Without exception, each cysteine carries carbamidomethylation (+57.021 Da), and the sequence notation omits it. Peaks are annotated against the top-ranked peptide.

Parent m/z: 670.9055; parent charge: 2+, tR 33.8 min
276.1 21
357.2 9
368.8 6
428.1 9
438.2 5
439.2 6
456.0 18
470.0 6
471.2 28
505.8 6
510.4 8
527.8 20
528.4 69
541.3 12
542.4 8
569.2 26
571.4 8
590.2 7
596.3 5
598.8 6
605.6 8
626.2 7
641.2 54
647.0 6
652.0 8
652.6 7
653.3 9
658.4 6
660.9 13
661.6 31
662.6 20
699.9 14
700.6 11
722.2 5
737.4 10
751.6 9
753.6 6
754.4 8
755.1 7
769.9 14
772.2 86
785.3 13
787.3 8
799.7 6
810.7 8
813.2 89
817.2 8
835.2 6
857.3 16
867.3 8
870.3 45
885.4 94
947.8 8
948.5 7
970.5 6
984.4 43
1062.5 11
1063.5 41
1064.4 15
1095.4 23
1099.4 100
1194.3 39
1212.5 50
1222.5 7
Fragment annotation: y4 = 471.2, y6 = 641.2, y7 = 772.2, y8 = 885.4, y9 = 984.4, y10 = 1099.4, y11 = 1212.5, b3 = 357.2, b4 = 456.0, b5 = 569.2, b7 = 813.2, b8 = 870.3, b10 = 1095.4, b11 = 1194.3, y7-NH3 = 755.1, y8-H2O = 867.3, b4-H2O = 438.2, b4-NH3 = 439.2, a4 = 428.1, a7 = 785.3, a5 or y10-H2O^2 = 541.3, prec-H2O^2 = 661.6
Putative peptide: KIDVLMLGPQVK (very high)
Molecular formula: C61H109N15O16S
Mass error: +5.0 ppm
Share of listed intensity explained: 63%
Bond coverage: 10 of 11
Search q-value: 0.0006
Order not fixed by the main ion series: P9-Q10

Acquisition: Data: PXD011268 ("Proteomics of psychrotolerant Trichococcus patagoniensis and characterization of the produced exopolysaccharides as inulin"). Sample source (organism): Trichococcus patagoniensis. Conditions of this sample: strain: DSM 18806T; material: cells; treatment: growth at 0 °C; extract: French press lysate, in-gel tryptic digest; fraction: gel slice d. Digestion of the proteins employed trypsin. These are CID spectra acquired on LTQ Orbitrap. Fragments were measured at unit resolution, so match them within 0.5 m/z.